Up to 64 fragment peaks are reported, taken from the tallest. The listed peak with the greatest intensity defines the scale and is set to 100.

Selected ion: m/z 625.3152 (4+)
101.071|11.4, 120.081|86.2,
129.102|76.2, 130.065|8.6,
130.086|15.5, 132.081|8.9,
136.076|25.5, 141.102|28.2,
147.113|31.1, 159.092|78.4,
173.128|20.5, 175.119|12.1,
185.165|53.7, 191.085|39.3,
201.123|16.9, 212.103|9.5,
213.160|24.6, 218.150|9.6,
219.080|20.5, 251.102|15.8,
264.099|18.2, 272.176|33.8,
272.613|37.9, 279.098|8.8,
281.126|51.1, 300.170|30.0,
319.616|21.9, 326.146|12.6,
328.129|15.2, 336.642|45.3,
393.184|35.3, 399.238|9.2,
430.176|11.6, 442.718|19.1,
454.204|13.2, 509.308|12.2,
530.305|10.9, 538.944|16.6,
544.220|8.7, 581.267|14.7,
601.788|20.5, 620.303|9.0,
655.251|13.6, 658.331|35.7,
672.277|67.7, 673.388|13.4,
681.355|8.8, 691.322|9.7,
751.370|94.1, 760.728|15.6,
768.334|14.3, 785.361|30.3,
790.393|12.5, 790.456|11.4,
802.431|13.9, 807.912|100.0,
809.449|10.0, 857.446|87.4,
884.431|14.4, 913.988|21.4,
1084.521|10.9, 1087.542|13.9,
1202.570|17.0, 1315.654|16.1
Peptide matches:
1) M[Oxidation]APNNQLVIWLDYDKGDSFKK - firm, 99%
Chemical formula: C113H172N28O34S
Error: +0.2 ppm
Matched intensity: 73%
Bond coverage: 14 of 20
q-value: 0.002
From protein: Protein translocase subunit SecDF (secDF, O32047)
Position in protein: 167-187
Assigned peaks:
| m/z | ion |
|---|---|
| 147.113 | y1 |
| 509.308 | y4 |
| 681.355 | y6 |
| 809.449 | y7 |
| 1087.542 | y9 |
| 1202.570 | y10 |
| 601.788 | y10²⁺ |
| 1315.654 | y11 |
| 658.331 | y11²⁺ |
| 751.370 | y12²⁺ |
| 807.912 | y13²⁺ |
| 538.944 | y13³⁺ |
| 857.446 | y14²⁺ |
| 913.988 | y15²⁺ |
| 760.728 | y19³⁺ |
| 219.080 | b2 |
| 430.176 | b4 |
| 544.220 | b5 |
| 672.277 | b6 |
| 785.361 | b7 |
| 884.431 | b8 |
| 129.102 | y1-H2O |
| 130.086 | y1-NH3 |
| 655.251 | b6-NH3 |
| 768.334 | b7-NH3 |
| 191.085 | a2 |
| 185.165 | int. LV-CO |
| 212.103 | int. PN |
| 213.160 | int. LV |
| 251.102 | int. DY-CO |
| 272.176 | int. IW-CO |
| 279.098 | int. DY |
| 300.170 | int. IW |
| 326.146 | int. PNN |
| 399.238 | int. VIW |
| 454.204 | int. PNNQ |
| 101.071 | imm. Q |
| 120.081 | imm. F |
| 136.076 | imm. Y |
| 159.092 | imm. W |

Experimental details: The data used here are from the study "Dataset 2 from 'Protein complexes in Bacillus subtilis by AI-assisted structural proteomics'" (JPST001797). In terms of species, the sample is from Bacillus subtilis subsp. subtilis str. 168. Cleavage enzyme: trypsin. Acquisition was done on Q Exactive HF.